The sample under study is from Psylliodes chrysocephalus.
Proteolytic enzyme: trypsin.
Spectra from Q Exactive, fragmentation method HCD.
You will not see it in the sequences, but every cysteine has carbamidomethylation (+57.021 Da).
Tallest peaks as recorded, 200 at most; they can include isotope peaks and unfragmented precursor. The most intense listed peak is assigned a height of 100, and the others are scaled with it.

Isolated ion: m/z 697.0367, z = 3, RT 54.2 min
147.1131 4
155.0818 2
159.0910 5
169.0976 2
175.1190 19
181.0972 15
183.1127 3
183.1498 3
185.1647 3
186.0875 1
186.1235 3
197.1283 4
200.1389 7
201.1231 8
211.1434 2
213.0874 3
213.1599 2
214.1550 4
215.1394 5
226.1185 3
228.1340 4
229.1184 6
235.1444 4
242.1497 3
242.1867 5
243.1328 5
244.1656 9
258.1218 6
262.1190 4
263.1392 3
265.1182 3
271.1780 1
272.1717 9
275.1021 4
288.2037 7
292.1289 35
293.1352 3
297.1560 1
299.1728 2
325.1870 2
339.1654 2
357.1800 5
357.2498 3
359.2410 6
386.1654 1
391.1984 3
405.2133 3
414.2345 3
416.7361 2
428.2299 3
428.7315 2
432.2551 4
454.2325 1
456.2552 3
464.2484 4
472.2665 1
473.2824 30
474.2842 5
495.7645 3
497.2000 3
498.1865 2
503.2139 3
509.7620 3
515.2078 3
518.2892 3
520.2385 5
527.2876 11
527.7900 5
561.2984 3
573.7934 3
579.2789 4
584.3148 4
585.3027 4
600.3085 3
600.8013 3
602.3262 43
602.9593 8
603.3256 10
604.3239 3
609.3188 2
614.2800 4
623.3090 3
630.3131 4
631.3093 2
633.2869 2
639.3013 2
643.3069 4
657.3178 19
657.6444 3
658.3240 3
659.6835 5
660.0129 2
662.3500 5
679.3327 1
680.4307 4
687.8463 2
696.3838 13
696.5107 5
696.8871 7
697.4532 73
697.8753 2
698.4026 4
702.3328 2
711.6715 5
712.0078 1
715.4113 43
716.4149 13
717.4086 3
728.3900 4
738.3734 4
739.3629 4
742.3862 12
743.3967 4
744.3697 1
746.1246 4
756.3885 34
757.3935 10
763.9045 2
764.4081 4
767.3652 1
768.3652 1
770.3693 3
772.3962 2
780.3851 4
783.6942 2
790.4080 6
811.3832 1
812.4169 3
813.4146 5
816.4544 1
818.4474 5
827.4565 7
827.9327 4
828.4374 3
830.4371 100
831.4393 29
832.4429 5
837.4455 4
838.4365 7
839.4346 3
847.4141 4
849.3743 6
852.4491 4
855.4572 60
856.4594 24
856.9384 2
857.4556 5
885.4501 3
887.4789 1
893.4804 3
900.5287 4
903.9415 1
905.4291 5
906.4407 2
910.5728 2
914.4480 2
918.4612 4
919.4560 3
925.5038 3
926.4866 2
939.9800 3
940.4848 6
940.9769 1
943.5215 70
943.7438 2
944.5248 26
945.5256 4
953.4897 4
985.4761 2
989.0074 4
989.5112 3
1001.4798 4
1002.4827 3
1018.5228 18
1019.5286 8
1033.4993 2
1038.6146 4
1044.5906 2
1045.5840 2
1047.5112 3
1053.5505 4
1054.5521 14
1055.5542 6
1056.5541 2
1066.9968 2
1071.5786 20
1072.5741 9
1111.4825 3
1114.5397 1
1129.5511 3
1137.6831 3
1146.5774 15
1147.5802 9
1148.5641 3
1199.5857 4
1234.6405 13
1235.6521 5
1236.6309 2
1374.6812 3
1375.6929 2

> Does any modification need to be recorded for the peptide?
None to report.

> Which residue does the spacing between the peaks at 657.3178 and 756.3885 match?
The gap amounts to 99.0707; the matching residue is valine (V) at residue mass 99.0684.

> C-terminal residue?
R (arginine).

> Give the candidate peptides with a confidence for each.
1) IKENGDVVYQLDLENALR, 0.99

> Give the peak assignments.
175.12 [y1+], 186.09 [int(NA)], 201.12 [int(LD-CO)], 214.16 [int(QL-CO)], 215.14 [int(LE-CO)], 229.12 [int(LD)], 242.15 [int(QL)], 242.19 [b2+], 243.13 [int(LE)], 263.14 [b5-NH3++], 271.18 [y2-NH3+], 288.20 [y2+], 292.13 [int(YQ)], 293.14 [int(YQ) M+1], 299.17 [int(NAL)], 357.18 [int(QLD)], 359.24 [y3+], 386.17 [int(NGDV)], 391.20 [int(VYQ)], 405.21 [int(YQL)], 428.23 [b8++], 428.73 [b8++ M+1], 456.26 [y4-NH3+], 472.27 [y8++], 473.28 [y4+], 474.28 [y4+ M+1], 509.76 [b9++], 520.24 [int(YQLD)], 527.29 [y9-H2O++], 527.79 [y9-H2O++ M+1], 573.79 [b10++], 584.31 [y5-H2O+], 585.30 [y5-NH3+], 602.33 [y5+], 603.33 [y5+ M+1], 604.32 [y5+ M+2], 657.32 [b6+], 658.32 [b6+ M+1], 679.33 [b12-NH3++], 687.85 [b12++], 715.41 [y6+], 716.41 [y6+ M+1], 728.39 [a7+], 738.37 [b7-H2O+], 739.36 [b7-NH3+], 756.39 [b7+], 757.39 [b7+ M+1], 813.41 [y7-NH3+], 830.44 [y7+], 831.44 [y7+ M+1], 832.44 [y7+ M+2], 837.45 [b8-H2O+], 838.44 [b8-NH3+], 839.43 [b8-NH3+ M+1], 855.46 [b8+], 856.46 [b8+ M+1], 857.46 [b8+ M+2], 925.50 [y8-H2O+], 926.49 [y8-NH3+], 943.52 [y8+], 944.52 [y8+ M+1], 945.53 [y8+ M+2], 1018.52 [b9+], 1019.53 [b9+ M+1], 1054.55 [y9-NH3+], 1055.55 [y9-NH3+ M+1], 1056.55 [y9-NH3+ M+2], 1071.58 [y9+], 1072.57 [y9+ M+1], 1129.55 [b10-NH3+], 1146.58 [b10+], 1147.58 [b10+ M+1], 1234.64 [y10+], 1235.65 [y10+ M+1], 1374.68 [b12+], 1375.69 [b12+ M+1]

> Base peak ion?
The peak at m/z 830.4371 comes from y7+, that is, the last 7 residues (DLENALR), charge 1+.

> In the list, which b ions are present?
b2, b6, b7, b8, b9, b10 and b12.